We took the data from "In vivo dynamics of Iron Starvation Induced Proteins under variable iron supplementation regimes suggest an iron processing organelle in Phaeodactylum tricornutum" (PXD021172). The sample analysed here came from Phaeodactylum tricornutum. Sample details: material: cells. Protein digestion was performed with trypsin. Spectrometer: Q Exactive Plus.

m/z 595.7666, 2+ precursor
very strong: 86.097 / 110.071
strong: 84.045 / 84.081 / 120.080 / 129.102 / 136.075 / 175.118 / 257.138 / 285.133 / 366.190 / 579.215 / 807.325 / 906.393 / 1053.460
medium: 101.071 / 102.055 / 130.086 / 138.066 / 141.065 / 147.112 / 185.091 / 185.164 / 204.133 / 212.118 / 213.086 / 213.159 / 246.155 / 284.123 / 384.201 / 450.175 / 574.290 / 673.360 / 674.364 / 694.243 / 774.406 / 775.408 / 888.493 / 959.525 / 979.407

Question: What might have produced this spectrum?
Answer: HFVLDEC(cam)DR, probability 99%

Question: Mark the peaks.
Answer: immonium E-H2O 84.045; immonium L/I 86.097; immonium E 102.055; immonium H 110.071; immonium F 120.080; y1 175.118; int(VL-CO) 185.164; int(VL) 213.159; a2 257.138; b2 285.133; b3-H2O 366.190; b3 384.201; y3 450.175; y4 579.215; y5 694.243; y6 807.325; y7 906.393; y8 1053.460